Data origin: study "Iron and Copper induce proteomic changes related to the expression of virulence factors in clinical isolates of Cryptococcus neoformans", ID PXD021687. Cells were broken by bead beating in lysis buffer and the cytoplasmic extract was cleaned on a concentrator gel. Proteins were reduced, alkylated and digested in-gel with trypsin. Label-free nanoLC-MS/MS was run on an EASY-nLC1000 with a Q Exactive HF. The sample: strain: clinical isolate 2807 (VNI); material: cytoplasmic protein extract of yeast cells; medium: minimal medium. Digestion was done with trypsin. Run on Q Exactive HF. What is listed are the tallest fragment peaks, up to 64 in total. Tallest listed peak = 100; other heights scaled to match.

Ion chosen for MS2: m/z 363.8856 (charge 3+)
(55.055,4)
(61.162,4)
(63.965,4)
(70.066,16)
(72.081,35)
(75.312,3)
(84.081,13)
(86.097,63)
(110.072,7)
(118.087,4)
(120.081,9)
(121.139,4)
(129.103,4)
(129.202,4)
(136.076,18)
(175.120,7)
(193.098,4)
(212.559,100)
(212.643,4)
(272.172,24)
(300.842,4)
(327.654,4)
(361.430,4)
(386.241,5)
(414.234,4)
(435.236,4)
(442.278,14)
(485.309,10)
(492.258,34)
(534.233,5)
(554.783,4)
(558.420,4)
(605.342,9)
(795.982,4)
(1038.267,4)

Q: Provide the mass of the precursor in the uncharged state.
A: It comes to 1088.635 Da, via (m/z − 1.00728) × 3.

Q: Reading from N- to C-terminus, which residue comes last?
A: R, arginine.

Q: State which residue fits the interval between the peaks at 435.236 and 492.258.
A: The separation is 57.022, consistent with glycine (G) at residue mass 57.021.

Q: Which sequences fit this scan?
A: VKSAVLGYPR
Confidence: firm, 99%

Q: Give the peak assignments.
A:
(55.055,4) unknown
(61.162,4) unknown
(63.965,4) unknown
(70.066,16) imm P
(72.081,35) imm V
(75.312,3) unknown
(84.081,13) imm K-NH3
(86.097,63) imm L/I
(110.072,7) unknown
(118.087,4) unknown
(120.081,9) unknown
(121.139,4) unknown
(129.103,4) unknown
(129.202,4) unknown
(136.076,18) imm Y
(175.120,7) y1
(193.098,4) unknown
(212.559,100) unknown
(212.643,4) unknown
(272.172,24) y2
(300.842,4) unknown
(327.654,4) unknown
(361.430,4) unknown
(386.241,5) b4
(414.234,4) unknown
(435.236,4) y3
(442.278,14) unknown
(485.309,10) b5
(492.258,34) y4
(534.233,5) unknown
(554.783,4) unknown
(558.420,4) unknown
(605.342,9) y5
(795.982,4) unknown
(1038.267,4) unknown

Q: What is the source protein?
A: 5-methyltetrahydropteroyltriglutamate--homocysteine S-methyltransferase (CNAG_01890, J9VXF1), residues 2 to 11.